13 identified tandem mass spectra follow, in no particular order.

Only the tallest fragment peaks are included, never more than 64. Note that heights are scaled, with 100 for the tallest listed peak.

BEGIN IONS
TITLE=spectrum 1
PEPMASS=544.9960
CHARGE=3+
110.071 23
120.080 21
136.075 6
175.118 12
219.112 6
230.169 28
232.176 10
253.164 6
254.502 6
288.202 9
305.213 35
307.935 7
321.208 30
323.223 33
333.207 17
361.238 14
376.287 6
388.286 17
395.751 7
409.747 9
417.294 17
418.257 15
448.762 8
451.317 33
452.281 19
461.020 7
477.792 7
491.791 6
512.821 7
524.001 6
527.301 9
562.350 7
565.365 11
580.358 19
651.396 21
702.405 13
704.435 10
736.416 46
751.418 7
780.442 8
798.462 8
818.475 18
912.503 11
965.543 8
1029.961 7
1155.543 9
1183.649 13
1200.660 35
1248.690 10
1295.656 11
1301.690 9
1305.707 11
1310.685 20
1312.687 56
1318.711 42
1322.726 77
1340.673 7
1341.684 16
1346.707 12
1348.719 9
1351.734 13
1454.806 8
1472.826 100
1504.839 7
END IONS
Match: [TMTpro]-FIRNFAEK[TMTpro] (99%)
Taxon: Mus musculus
Fragment assignments: tag ion 305.21, y1 451.32, imm. F 120.08, y3 651.40, y2 580.36, b1 452.28, b4-NH3 818.48, b4^2+ 418.26, b3^2+ 361.24, b2 565.37, y5 912.50, b3-NH3 704.44, b4-NH3^2+ 409.75, y4 798.46, b5-NH3 965.54, y2-H2O 562.35, b5^2+ 491.79

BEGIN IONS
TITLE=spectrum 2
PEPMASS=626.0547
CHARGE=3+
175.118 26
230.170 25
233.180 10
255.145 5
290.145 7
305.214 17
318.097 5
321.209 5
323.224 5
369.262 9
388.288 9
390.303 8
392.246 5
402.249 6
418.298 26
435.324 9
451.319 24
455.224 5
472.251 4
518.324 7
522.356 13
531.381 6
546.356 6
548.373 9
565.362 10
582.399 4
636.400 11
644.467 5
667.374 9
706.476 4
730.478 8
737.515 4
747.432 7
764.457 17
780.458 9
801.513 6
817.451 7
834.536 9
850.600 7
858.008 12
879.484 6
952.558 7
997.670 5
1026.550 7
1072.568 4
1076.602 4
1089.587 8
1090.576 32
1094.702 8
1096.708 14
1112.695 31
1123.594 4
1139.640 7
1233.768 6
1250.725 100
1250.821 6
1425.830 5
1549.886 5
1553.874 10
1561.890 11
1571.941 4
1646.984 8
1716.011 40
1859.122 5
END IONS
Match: [TMTpro]-K[TMTpro]LFDQANK[TMTpro] (99%)
Taxon: Mus musculus
Fragment assignments: b4 1112.70, y1 451.32, tag ion 305.21, y4 764.46, y3 636.40, y2 565.36, b1^2+ 369.26, b2 850.60, y7 1139.64, y6 1026.55, y4-NH3 747.43, y5 879.48, b7 1425.83, b3 997.67, b1 737.52

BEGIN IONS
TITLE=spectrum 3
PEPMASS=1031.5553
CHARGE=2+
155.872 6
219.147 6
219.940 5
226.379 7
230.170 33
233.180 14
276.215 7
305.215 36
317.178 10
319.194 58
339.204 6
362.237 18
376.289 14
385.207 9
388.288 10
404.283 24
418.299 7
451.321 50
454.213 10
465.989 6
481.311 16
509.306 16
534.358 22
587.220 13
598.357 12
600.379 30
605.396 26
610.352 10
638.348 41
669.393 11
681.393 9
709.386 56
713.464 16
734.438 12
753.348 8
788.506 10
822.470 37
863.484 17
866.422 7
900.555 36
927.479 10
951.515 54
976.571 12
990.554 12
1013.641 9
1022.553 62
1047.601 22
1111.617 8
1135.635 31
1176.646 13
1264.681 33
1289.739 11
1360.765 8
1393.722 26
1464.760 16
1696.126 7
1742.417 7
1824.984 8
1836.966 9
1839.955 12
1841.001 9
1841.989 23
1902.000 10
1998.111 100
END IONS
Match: [TMTpro]-GFEALEALEEAM[Oxidation]K[TMTpro] (99%)
Taxon: Mus musculus
Fragment assignments: b7 1022.55, b4 709.39, b6 951.52, y1 451.32, b3 638.35, b5 822.47, tag ion 305.22, b9 1264.68, b8 1135.64, b10 1393.72, y3-CH4SO 605.40, y2-CH4SO 534.36, y7-CH4SO 1047.60, b1 362.24, y5-CH4SO 863.48, b11 1464.76, b2 509.31, a2 481.31, y8-CH4SO 1176.65, y6-CH4SO 976.57, y4-CH4SO 734.44, y2 598.36, y3 669.39, y9-CH4SO 1289.74, a3 610.35, y5 927.48, a4 681.39, internal ALEA 385.21, y10-CH4SO 1360.77

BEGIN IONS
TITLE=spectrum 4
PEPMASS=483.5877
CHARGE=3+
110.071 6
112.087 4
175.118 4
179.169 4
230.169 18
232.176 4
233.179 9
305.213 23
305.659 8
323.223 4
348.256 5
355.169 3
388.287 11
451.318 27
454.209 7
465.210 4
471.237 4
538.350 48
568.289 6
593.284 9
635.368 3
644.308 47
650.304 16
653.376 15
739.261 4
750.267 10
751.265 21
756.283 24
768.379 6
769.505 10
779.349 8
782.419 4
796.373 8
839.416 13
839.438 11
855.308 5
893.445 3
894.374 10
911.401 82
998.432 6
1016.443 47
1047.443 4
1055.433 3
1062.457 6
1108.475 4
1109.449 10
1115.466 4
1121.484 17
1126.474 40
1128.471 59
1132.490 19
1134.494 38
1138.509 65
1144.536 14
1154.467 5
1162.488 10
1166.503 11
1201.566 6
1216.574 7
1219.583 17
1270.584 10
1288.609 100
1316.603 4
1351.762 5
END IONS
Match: [+304.2071]-C[+45.9877]RGEDSK[+304.2071] (90%)
Taxon: Mus musculus
Fragment assignments: b5 911.40, y2 538.35, y1 451.32, tag ion 305.21, b3-NH3 650.30, y3 653.38, y5 839.44, b5-NH3 894.37, b2-NH3 593.28, b4 796.37, b4-NH3 779.35, b2^2+ 305.66, b1 454.21, b6 998.43, a4 768.38, imm. R-NH3 112.09, y4 782.42, y3-H2O 635.37

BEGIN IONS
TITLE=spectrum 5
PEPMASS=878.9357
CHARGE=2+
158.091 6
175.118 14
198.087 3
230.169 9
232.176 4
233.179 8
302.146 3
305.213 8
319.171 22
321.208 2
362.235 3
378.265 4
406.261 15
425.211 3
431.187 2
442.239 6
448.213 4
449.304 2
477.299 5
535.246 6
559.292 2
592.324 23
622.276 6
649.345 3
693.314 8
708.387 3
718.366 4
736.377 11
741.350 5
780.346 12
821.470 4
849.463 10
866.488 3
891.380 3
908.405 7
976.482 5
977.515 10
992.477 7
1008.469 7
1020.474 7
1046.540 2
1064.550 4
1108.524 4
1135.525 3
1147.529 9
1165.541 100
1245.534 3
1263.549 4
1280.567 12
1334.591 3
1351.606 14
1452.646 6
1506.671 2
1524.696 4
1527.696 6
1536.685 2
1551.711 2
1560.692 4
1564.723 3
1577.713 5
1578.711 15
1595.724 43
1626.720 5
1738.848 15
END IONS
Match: [TMTpro]-TADGSLQSASSEGSR (99%)
Taxon: Mus musculus
Fragment assignments: y12 1165.54, b3 592.32, y3 319.17, b1 406.26, y14 1351.61, y1 175.12, y8 780.35, y13 1280.57, b5 736.38, b6 849.46, b7 977.52, y12-H2O 1147.53, tag ion 305.21, y7 693.31, y9 908.41, y6 622.28, y1-NH3 158.09, y5 535.25, b2 477.30, b5-H2O 718.37, y4 448.21, a1 378.27, b8 1064.55, a6 821.47, y11 1108.52, y13-NH3 1263.55, y9-NH3 891.38, y3-NH3 302.15, a5 708.39, b4 649.35, b14-H2O 1564.72, a2 449.30, y4-NH3 431.19, b8-H2O 1046.54

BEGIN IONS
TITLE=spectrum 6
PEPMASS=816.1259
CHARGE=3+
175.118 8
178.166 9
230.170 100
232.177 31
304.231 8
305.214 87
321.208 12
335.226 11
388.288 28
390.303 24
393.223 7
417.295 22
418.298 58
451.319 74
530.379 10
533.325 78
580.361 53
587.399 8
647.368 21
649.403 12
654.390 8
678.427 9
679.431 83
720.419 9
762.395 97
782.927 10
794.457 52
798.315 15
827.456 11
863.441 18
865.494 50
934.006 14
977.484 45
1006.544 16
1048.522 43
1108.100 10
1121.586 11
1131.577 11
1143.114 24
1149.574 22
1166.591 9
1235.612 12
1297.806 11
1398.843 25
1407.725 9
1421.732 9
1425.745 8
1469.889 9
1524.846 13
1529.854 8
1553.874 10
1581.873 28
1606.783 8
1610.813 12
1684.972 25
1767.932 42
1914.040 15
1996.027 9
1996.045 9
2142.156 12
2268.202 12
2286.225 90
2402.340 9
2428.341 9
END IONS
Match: [TMTpro]-LDNDTNATK[TMTpro]ADVEK[TMTpro] (99%)
Taxon: Mus musculus
Fragment assignments: b4 762.40, tag ion 305.21, y3 679.43, b2 533.33, y1 451.32, b1 418.30, y2 580.36, y4 794.46, y5 865.49, b6 977.48, b7 1048.52, b11 1767.93, b9 1581.87, y10 1684.97, y7 1398.84, a1 390.30, b8 1149.57, b3 647.37, b5 863.44, y12 1914.04, b12^2+ 934.01, y6^2+ 649.40, y6 1297.81, b9-NH3^2+ 782.93, a9 1553.87, b13 1996.05, y8 1469.89, internal TK[TMTpro]AD 720.42

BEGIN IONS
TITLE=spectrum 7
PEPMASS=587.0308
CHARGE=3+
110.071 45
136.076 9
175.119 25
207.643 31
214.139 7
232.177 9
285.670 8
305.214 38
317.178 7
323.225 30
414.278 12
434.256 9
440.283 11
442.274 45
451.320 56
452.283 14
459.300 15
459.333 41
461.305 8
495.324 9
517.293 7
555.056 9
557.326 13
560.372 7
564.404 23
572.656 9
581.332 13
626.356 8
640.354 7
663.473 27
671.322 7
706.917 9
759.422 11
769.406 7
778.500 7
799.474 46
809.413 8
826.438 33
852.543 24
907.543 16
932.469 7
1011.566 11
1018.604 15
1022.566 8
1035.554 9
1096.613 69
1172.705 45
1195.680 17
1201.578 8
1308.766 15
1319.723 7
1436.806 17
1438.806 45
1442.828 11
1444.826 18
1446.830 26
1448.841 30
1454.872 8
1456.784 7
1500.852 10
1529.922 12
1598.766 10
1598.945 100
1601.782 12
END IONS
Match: [TMTpro]-K[TMTpro]DEDVLK[TMTpro] (99%)
Taxon: Mus musculus
Fragment assignments: b4 1096.61, y1 451.32, tag ion 305.21, y3 663.47, b2 852.54, y2 564.40, b5 1195.68, y5 907.54, b6 1308.77, y6 1022.57, y4 778.50

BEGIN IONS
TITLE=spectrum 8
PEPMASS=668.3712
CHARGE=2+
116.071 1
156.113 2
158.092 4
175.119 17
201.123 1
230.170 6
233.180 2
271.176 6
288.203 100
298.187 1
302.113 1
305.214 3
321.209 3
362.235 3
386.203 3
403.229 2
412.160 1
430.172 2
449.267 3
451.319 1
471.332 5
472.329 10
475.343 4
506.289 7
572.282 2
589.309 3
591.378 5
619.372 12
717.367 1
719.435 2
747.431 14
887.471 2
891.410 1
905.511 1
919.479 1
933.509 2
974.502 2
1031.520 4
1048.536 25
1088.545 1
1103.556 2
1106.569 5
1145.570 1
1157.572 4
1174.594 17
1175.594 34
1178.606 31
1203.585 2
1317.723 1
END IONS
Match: [TMTpro]-GSGIQWDLR (99%)
Taxon: Mus musculus
Fragment assignments: y2 288.20, b7 1048.54, y1 175.12, b5 747.43, b4 619.37, b3 506.29, y2-NH3 271.18, a4 591.38, y1-NH3 158.09, b1 362.24, tag ion 305.21, b2 449.27, y3-NH3 386.20, y4 589.31, y7 887.47, y4-NH3 572.28, y8 974.50, b6 933.51, y3 403.23, internal QWD 430.17, a5 719.44, internal WD 302.11, y5 717.37, a6 905.51

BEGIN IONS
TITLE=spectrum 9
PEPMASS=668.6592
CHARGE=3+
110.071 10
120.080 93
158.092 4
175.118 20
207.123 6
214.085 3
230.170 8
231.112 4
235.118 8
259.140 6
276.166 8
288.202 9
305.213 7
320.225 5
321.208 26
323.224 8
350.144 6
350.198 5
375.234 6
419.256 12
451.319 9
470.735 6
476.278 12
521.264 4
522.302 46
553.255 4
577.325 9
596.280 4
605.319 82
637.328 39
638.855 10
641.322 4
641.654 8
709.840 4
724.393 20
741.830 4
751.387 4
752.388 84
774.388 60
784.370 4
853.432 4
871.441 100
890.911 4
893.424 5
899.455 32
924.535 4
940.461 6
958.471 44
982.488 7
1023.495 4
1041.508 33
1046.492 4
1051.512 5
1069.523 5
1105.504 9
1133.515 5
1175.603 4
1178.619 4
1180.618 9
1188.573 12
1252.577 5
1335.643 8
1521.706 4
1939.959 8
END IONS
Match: [TMTpro]-NGEFFM[Oxidation]SPHDFVTR (99%)
Taxon: Mus musculus
Fragment assignments: y7 871.44, imm. F 120.08, b4 752.39, b3 605.32, y6 774.39, y4 522.30, y8 958.47, y5 637.33, y9-CH4SO 1041.51, b5 899.46, a4 724.39, y1 175.12, y10-CH4SO 1188.57, b1 419.26, b2 476.28, imm. H 110.07, y9 1105.50, a3 577.33, internal PH 235.12, y11-CH4SO 1335.64, y2 276.17, b6-CH4SO 982.49, tag ion 305.21, y2-NH3 259.14, y3 375.23, y8-H2O 940.46, y8-H2O^2+ 470.74, internal PH-CO 207.12, internal PHD 350.14, b7-CH4SO 1069.52, y10 1252.58, b7 1133.52, internal PHDFV 596.28, y9^2+ 553.26, b6 1046.49, y13-CH4SO 1521.71, y1-NH3 158.09, y7-H2O 853.43, b10^2+ 741.83

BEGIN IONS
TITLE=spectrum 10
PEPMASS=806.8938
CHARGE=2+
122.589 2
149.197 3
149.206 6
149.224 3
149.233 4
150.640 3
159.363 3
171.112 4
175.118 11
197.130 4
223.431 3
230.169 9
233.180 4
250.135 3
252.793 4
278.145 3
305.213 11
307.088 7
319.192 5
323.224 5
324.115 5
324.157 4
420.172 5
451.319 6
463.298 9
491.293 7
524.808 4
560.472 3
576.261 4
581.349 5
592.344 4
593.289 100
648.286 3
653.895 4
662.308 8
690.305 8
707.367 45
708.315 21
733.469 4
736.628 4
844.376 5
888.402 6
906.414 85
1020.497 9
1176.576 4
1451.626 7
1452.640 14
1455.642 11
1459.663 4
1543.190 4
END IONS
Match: [+304.2071]-WTDPTDGVIC[+45.9877]R (90%)
Taxon: Mus musculus
Fragment assignments: y5 593.29, y8 906.41, b3 707.37, y6 708.32, y1 175.12, tag ion 305.21, b6 1020.50, a1 463.30, y6-H2O 690.31, b1 491.29, y2-NH3 307.09, y8-H2O 888.40, y2 324.12, y3-NH3 420.17, y5-NH3 576.26, b8 1176.58, b2 592.34

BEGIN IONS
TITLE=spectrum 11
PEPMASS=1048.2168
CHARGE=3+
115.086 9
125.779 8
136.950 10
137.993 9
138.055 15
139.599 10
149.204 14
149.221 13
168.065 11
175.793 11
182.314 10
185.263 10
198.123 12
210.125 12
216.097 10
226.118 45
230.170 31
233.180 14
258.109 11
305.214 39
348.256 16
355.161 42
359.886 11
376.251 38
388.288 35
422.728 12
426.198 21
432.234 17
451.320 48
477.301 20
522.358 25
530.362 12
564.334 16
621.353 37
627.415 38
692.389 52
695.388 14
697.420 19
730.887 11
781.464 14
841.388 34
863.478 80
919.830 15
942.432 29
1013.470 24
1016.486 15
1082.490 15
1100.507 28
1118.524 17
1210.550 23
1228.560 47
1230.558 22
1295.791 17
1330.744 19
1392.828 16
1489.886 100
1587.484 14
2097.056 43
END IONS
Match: [+304.2071]-ATSGAC[+45.9877]TASQPQEAPPK[+304.2071]PAEDK[+304.2071] (90%)
Taxon: Mus musculus
Fragment assignments: y8 1489.89, y5 863.48, b5 692.39, y1 451.32, b10 1228.56, internal QP 226.12, internal PQE 355.16, tag ion 305.21, b1 376.25, internal PPK[+304.2071] 627.42, b4 621.35, b6 841.39, b7 942.43, b9 1100.51, b8 1013.47, b10-H2O 1210.55, internal PQEA 426.20, b2 477.30, y6 1295.79, y7 1392.83, b3 564.33, a1 348.26, b9-H2O 1082.49, y3 695.39, internal QP-CO 198.12, internal PK[+304.2071] 530.36, internal QE 258.11, internal SQ 216.10

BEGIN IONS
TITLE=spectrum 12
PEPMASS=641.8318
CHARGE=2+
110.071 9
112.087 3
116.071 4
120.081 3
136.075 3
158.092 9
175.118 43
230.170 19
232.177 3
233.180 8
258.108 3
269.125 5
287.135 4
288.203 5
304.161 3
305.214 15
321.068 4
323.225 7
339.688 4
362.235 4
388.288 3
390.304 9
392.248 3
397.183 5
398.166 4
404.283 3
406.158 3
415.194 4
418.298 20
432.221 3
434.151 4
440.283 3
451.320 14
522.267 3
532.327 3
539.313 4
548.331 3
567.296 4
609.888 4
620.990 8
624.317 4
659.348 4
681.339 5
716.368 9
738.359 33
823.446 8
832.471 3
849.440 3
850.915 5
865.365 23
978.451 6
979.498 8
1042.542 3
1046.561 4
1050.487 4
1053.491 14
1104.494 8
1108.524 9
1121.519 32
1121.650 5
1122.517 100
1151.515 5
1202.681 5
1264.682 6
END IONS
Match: [+304.2071]-LC[+45.9877]GGGIQER (90%)
Fragment assignments: y1 175.12, b5 738.36, y8 865.37, b1 418.30, tag ion 305.21, y7 716.37, y1-NH3 158.09, a1 390.30, b7 979.50, b4 681.34, b3 624.32, y3-NH3 415.19, y2-NH3 287.14, b2 567.30, internal C[+45.9877]GGG 321.07, y6 659.35, y3 432.22, imm. R-NH3 112.09, y2 304.16

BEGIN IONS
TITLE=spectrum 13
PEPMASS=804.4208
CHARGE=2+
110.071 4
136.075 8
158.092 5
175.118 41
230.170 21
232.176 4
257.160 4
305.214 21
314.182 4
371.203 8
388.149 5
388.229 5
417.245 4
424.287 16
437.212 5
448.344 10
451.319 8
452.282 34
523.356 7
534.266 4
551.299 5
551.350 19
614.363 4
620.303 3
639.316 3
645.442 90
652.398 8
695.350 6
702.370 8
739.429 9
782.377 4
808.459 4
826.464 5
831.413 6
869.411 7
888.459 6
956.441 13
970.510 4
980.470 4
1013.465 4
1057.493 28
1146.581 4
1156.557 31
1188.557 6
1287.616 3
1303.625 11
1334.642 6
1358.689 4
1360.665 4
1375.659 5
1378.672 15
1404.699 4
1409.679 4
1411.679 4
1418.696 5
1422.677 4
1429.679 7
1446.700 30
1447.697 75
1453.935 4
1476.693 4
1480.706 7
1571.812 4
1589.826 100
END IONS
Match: [TMTpro]-FVTSSSGSYGGVR (99%)
Taxon: Mus musculus
Fragment assignments: y1 175.12, b1 452.28, y12 1156.56, y11 1057.49, tag ion 305.21, b2 551.35, a1 424.29, y10 956.44, b4 739.43, y4-NH3 371.20, b3 652.40, imm. Y 136.08, y9 869.41, a2 523.36, y7 695.35, b11 1334.64, y4 388.23, y1-NH3 158.09, b5 826.46, y5 551.30, y5-NH3 534.27, b7 970.51, y3-NH3 314.18, y8 782.38, b5-H2O 808.46, y2-NH3 257.16

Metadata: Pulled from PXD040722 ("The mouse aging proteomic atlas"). organism=Mus musculus. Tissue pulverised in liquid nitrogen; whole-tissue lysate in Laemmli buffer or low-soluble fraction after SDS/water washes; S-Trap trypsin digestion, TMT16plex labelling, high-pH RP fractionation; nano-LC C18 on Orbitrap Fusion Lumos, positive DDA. The proteins underwent trypsin digestion. For these measurements the instrument was Orbitrap Fusion Lumos.